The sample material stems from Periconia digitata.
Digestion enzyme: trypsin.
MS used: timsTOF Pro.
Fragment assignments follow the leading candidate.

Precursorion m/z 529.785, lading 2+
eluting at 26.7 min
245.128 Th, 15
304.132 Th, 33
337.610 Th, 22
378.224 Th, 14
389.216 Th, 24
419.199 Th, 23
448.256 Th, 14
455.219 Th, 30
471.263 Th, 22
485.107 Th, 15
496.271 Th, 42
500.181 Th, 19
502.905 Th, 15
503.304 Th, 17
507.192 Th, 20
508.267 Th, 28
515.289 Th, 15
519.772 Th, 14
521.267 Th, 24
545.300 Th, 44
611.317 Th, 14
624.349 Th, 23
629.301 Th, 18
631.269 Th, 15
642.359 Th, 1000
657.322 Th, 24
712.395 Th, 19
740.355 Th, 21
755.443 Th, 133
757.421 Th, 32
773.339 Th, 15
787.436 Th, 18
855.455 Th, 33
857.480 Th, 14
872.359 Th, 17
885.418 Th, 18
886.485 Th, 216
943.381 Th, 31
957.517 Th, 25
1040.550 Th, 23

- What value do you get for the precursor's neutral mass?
  (m/z − 1.00728) × 2 = 1057.555 Da.

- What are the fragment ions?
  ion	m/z
y4	448.256
y6	642.359
y7	755.443
y7^2+	378.224
y8	886.485
y9	957.517
b3	304.132
b6	611.317
prec-NH3^2+	521.267
int. ML	245.128

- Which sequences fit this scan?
  * TAMLPPVMAK: confident

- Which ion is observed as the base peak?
  What appears at m/z 642.359 is y6, namely the last 6 residues (PPVMAK), charge 1+.

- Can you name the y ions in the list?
  y4, y6, y7, y8 and y9.

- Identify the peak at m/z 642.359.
  m/z 642.359 is labelled y6, which refers to the last 6 residues (PPVMAK), charge 1+.

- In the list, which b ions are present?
  b3 and b6.